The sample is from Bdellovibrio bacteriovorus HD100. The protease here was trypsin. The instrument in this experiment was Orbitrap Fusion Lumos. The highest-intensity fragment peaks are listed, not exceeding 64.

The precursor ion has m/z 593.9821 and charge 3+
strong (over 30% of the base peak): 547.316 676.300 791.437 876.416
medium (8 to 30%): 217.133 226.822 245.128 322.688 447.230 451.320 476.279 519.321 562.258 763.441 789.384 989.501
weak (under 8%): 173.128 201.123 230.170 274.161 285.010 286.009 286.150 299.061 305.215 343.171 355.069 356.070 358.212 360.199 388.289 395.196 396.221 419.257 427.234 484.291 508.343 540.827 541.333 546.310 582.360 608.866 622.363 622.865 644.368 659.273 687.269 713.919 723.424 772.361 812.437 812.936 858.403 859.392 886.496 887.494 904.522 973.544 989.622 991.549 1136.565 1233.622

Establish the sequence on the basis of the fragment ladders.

The neutral mass calculated from the precursor m/z 593.9821 and charge 3+ is 1778.924 Da.

The y ladder begins at 19.018 (water plus a proton) and is read from the C-terminus:
y ion 360.199: +341.181 = an unread stretch
y ion 447.230: +87.031 = S
y ion 562.258: +115.028 = D
y ion 676.300: +114.042 = N
y ion 789.384: +113.084 = L/I
y ion 876.416: +87.032 = S
y ion 989.501: +113.085 = L/I
y ion 1136.565: +147.064 = F
y ion 1233.622: +97.057 = P
Delta (MH+ - last y): 546.31 = a gap (could be N + Q, after taking off the terminal +304.21, in either order)

b fragments, read from the N-terminus, starting with one proton (1.007):
b1 419.257: +418.250 = N with the terminal +304.21
b2 476.279: +57.022 = G
b3 547.316: +71.037 = A
b4 644.368: +97.052 = P
b5 791.437: +147.069 = F
b6 904.522: +113.085 = L/I
b7 991.549: +87.027 = S

Combined: (+304.21)-NGAPFLSLNDS{341.181}. These steps give only the mass of each gap. L = Leu or Ile.

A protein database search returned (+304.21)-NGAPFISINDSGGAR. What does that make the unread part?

The gap of 341.181 is GGAR, calculated 341.181.
The whole peptide comes to 1778.924 Da, against 1778.924 measured.

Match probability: 0.99
Peak assignments: 547.32 is b3; 876.42 is y9; 676.30 is y7; 791.44 is b5; 447.23 is y5; 476.28 is b2; 519.32 is a3; 789.38 is y8; 989.50 is y10; 217.13 is int. PF-CO; 763.44 is a5; 562.26 is y6; 245.13 is int. PF; 973.54 is b7-H2O; 659.27 is y7-NH3; 419.26 is b1; 173.13 is int. IS-CO; 1136.57 is y11; 859.39 is y9-NH3; 360.20 is y4; 904.52 is b6; 858.40 is y9-H2O; 644.37 is b4; 305.22 is tag ion; 201.12 is int. IS; 343.17 is y4-NH3; 286.15 is y3-NH3; 772.36 is y8-NH3; 1233.62 is y12; 991.55 is b7; 887.49 is b6-NH3; 358.21 is int. PFI; 395.20 is y8(2+)